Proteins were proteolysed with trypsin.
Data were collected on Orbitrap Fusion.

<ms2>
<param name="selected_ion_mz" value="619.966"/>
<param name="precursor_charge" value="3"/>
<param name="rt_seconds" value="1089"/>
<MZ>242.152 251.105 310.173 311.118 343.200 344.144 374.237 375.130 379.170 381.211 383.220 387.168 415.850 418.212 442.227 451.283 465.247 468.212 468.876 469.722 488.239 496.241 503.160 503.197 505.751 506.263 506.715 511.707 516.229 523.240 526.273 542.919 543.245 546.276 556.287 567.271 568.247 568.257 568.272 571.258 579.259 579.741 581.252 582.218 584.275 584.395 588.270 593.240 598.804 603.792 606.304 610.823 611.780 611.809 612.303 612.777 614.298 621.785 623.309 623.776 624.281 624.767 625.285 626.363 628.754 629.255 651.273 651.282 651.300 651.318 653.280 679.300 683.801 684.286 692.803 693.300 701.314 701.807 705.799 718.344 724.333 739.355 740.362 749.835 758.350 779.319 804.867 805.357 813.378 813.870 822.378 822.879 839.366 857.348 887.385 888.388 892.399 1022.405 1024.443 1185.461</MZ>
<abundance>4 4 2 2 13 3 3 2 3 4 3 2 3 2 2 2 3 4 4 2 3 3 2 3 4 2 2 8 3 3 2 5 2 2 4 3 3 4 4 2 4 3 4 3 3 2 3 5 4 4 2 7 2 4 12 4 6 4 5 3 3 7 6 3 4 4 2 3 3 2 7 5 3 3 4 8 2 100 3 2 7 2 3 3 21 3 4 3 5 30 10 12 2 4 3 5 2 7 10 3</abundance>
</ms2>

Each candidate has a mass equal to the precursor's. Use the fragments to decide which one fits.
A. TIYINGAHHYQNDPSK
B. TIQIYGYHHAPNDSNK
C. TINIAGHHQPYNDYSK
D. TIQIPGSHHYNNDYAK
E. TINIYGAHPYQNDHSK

Answer D: TIQIPGSHHYNNDYAK. Per candidate, the matched b and y ions number 1 for A, 4 for B, 1 for C, 11 for D and 1 for E.

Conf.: 0.99
Marked peaks: 343.200 -> b3 | 379.170 -> int PGSH | 381.211 -> y3 | 496.241 -> y4 | 516.229 -> int PGSHH | 581.252 -> y9²⁺ | 624.767 -> y10²⁺ | 653.280 -> y11²⁺ | 692.803 -> y12-H2O²⁺ | 693.300 -> y12-NH3²⁺ | 701.807 -> y12²⁺ | 749.835 -> y13-NH3²⁺ | 758.350 -> y13²⁺ | 813.378 -> y14-H2O²⁺ | 813.870 -> y14-NH3²⁺ | 822.378 -> y14²⁺ | 822.879 -> y14²⁺ M+1 | 887.385 -> y7 | 1024.443 -> y8